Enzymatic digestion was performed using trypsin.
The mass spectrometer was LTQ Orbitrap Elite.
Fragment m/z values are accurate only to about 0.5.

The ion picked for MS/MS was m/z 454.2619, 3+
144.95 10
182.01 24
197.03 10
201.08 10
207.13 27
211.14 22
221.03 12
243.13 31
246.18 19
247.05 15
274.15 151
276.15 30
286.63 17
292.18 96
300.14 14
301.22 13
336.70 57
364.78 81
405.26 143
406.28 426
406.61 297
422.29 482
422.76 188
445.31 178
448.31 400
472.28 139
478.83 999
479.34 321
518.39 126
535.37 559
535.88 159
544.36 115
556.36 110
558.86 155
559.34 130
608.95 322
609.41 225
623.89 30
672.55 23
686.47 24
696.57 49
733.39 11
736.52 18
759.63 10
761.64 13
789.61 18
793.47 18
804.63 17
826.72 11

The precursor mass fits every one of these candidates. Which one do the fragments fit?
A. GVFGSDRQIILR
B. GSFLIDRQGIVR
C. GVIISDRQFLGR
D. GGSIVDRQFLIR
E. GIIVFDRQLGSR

B, namely GSFLIDRQGIVR.

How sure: 99%
What each peak is: 274.15 y2; 364.78 y6^2+; 422.29 y7^2+; 478.83 y8^2+; 535.37 y9^2+; 608.95 y10^2+; 406.28 y10^3+; 292.18 b3; 405.26 b4; 518.39 b5; 544.36 b10^2+; 448.31 precursor-H2O^3+